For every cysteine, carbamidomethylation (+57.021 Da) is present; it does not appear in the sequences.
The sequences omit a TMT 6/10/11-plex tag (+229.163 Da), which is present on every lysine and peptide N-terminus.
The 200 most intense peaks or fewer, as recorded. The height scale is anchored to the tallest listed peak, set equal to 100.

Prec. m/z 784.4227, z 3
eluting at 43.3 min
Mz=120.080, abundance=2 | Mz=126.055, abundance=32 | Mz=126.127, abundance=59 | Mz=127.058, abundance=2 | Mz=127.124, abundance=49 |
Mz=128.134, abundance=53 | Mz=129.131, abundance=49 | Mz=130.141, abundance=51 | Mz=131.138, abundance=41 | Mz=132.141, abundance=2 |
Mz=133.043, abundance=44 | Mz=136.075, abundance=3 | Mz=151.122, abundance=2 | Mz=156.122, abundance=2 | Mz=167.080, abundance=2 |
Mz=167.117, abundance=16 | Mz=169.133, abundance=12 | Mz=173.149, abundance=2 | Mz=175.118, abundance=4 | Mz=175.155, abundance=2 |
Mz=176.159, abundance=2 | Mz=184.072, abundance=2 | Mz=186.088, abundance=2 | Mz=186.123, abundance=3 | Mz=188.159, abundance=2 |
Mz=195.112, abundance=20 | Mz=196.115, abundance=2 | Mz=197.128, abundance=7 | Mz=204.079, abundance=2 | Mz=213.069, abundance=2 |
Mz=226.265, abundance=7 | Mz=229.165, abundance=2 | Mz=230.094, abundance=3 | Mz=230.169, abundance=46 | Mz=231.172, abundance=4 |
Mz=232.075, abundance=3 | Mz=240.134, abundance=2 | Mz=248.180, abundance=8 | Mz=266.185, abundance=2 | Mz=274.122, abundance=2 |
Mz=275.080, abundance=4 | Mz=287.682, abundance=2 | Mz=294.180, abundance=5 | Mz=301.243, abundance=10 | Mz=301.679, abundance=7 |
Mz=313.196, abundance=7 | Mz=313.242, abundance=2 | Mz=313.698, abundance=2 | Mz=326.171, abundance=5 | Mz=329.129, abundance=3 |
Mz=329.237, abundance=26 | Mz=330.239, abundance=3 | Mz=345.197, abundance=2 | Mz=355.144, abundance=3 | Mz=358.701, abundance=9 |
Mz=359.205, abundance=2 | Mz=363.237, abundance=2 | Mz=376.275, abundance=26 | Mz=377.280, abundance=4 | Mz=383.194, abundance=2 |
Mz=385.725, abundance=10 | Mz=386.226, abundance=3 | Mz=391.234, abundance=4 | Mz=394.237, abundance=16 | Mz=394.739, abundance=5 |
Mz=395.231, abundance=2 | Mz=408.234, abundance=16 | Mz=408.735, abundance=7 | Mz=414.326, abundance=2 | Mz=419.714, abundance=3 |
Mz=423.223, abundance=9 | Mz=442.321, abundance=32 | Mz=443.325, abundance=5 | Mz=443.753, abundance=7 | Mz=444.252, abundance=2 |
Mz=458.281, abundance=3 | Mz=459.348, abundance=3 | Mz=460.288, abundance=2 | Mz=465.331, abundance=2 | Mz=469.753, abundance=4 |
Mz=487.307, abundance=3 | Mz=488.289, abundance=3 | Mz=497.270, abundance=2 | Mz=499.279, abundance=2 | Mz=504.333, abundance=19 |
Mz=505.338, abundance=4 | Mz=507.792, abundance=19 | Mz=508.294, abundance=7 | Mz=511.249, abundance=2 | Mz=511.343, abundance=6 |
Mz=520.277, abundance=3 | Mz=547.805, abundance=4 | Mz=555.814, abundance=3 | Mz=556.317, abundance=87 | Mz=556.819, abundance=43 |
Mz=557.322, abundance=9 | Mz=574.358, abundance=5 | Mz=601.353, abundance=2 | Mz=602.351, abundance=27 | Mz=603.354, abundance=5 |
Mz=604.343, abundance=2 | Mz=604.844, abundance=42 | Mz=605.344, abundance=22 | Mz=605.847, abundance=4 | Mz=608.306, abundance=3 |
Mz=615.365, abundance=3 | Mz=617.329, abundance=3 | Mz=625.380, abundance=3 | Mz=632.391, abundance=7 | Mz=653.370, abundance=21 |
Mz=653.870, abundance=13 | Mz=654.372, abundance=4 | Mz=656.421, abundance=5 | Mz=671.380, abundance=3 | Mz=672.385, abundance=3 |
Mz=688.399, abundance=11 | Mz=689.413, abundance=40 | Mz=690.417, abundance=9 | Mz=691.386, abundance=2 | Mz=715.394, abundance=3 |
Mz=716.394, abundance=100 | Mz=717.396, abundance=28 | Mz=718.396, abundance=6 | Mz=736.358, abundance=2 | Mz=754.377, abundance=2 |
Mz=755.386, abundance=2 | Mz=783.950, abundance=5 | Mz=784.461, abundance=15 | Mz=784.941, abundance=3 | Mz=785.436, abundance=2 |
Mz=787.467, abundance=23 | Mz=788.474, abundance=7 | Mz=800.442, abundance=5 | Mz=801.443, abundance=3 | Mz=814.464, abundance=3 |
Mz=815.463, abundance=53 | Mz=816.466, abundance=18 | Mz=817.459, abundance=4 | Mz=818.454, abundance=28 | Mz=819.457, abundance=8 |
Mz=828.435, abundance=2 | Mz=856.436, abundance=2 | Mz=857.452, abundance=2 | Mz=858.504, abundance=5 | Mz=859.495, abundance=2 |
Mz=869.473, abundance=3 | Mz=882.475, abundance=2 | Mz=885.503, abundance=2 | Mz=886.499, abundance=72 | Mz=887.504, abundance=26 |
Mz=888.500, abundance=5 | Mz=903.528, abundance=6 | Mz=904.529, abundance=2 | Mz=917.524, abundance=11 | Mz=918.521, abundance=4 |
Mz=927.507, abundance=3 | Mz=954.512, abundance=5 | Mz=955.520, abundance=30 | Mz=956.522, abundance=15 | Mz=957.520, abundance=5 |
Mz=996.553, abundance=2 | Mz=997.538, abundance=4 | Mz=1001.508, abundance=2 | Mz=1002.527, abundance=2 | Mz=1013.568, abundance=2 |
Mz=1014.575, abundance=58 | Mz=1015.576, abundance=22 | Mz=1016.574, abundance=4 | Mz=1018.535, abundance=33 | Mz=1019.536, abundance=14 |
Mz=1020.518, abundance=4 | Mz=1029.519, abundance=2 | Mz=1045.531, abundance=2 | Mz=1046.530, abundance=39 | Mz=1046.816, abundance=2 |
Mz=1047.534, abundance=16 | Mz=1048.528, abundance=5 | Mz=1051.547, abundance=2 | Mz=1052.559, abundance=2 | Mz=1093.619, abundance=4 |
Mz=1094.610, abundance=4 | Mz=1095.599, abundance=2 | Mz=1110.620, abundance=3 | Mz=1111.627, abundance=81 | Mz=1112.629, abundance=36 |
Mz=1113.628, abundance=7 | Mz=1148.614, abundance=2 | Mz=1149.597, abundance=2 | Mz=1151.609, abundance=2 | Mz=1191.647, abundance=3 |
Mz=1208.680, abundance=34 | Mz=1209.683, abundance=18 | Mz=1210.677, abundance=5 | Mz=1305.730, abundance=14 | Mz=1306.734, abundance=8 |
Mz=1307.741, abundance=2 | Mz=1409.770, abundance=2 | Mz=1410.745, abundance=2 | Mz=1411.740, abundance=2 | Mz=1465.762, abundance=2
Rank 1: VLCNVACPPPPVEGQQK [0.99]
Mods: only the fixed ones
Chemical formula: C97[13C]8H173N25[15N]2O29S2
Precursor mass error: -3.4 ppm
Intensity explained: 82%
Cleavages seen: 16 of 16
Order not shown by the fragments: none
Explained peaks:
126.127,reporter
127.124,reporter
128.134,reporter
129.131,reporter
130.141,reporter
131.138,reporter
132.141,reporter isotope
133.043,immonium C(cam)
167.117,internal PP-CO
169.133,internal PV-CO
186.088,internal GQ
195.112,internal PP
196.115,internal PP isotope
197.128,internal PV
204.079,internal AC-CO
230.169,whole tag
231.172,whole tag isotope
232.075,internal AC
274.122,internal LC
275.080,internal CN
294.180,internal PPV
301.243,a1
326.171,internal PVE
329.129,internal ACP
329.237,b1
330.239,b1 isotope
355.144,internal CPP
376.275,y1
377.280,y1 isotope
383.194,internal PVEG
391.234,internal PPPV
414.326,a2
423.223,internal PPVE
442.321,b2
443.325,b2 isotope
487.307,y2-NH3
499.279,y7-NH3++
504.333,y2
505.338,y2 isotope
507.792,y7++
508.294,y7++ isotope
511.249,internal PVEGQ
520.277,internal PPPVE
547.805,y8-NH3++
556.317,y8++
556.819,y8++ isotope
557.322,y8++ 2nd isotope
574.358,a3
602.351,b3
603.354,b3 isotope
604.844,y9++
605.344,y9++ isotope
605.847,y9++ 2nd isotope
608.306,internal PPVEGQ
615.365,y3-NH3
617.329,internal PPPPVE
632.391,y3
653.370,y10++
653.870,y10++ isotope
654.372,y10++ 2nd isotope
672.385,y4-NH3
688.399,a4
689.413,y4
690.417,y4 isotope
716.394,b4
717.396,b4 isotope
718.396,b4 2nd isotope
787.467,a5
788.474,a5 isotope
800.442,y5-H2O
801.443,y5-H2O isotope
815.463,b5
816.466,b5 isotope
818.454,y5
819.457,y5 isotope
858.504,a6
869.473,b6-NH3
886.499,b6
887.504,b6 isotope
888.500,b6 2nd isotope
917.524,y6
918.521,y6 isotope
1014.575,y7
1015.576,y7 isotope
1016.574,y7 2nd isotope
1018.535,a7
1019.536,a7 isotope
1046.530,b7
1047.534,b7 isotope
1093.619,y8-H2O
1111.627,y8
1112.629,y8 isotope
1113.628,y8 2nd isotope
1191.647,y9-NH3
1208.680,y9
1209.683,y9 isotope
1210.677,y9 2nd isotope
1305.730,y10
1306.734,y10 isotope
1307.741,y10 2nd isotope
1465.762,y11

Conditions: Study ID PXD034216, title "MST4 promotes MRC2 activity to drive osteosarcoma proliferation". Organism: Homo sapiens. Recorded for this sample: strain: SaOS-2; material: osteosarcoma cells; tmt mix: MST4 overexpression and empty vector control, three replicates each. The protease used was trypsin. Instrument: Orbitrap Fusion; fragmentation: HCD.